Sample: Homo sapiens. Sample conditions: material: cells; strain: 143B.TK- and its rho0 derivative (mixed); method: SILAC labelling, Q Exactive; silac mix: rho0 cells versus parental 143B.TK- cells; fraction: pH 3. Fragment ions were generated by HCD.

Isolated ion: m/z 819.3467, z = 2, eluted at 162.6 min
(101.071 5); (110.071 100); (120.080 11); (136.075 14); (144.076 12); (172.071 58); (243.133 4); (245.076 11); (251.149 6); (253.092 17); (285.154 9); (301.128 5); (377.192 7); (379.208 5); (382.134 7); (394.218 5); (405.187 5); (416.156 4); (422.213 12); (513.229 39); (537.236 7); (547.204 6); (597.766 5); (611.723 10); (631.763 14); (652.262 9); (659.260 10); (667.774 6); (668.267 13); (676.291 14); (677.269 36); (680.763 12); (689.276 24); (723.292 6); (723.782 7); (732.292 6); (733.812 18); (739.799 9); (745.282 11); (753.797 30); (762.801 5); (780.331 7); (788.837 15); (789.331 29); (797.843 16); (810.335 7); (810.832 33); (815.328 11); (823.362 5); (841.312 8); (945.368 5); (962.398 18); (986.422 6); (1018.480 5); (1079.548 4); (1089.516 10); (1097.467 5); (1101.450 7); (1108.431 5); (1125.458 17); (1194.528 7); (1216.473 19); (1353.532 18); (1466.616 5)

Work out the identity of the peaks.
Imm-H 110.071 | b1+ 172.071 | y4+ 513.229 | y10++ 677.269 | precursor-NH3++ 810.832 | b11++ 753.797 | b10++ 689.276 | y9+ 1216.473 | b7+ 962.398 | y11++ 733.812 | y10+ 1353.532 | int. HD 253.092 | b8+ 1125.458 | y5+ 676.291 | Imm-Y 136.075 | b9++ 631.763 | y10-H2O++ 668.267 | b3+ 422.213 | a1+ 144.076 | b10-NH3++ 680.763 | int. DE 245.076 | b6+ 815.328 | b11-NH3++ 745.282 | Imm-F 120.080 | b5+ 652.262 | b2+ 285.154 | b4+ 537.236 | precursor-H2O++ 810.335 | int. HDE 382.134 | y8+ 1101.450 | y7+ 986.422 | int. LH 251.149 | a3+ 394.218 | a8+ 1097.467 | y11+ 1466.616 | b7-NH3+ 945.368 | y6+ 823.362 | b8-NH3+ 1108.431 | Imm-Q 101.071 | b3-NH3+ 405.187 | int. YH 301.128 | y2-H2O+ 243.133 | int. YHD 416.156

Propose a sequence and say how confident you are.
(+43.01)-QLHDDYFYHDEL
Confidence in the match: very strong, 99%

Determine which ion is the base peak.
m/z 110.071: Imm-H, the immonium ion of histidine.

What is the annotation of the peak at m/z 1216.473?
What appears at m/z 1216.473 is y9+, namely the last 9 residues (DDYFYHDEL), charge 1+.

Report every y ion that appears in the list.
y4, y5, y6, y7, y8, y9, y10 and y11.

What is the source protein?
Reticulocalbin-2 (RCN2, Q14257), residues 306 to 317.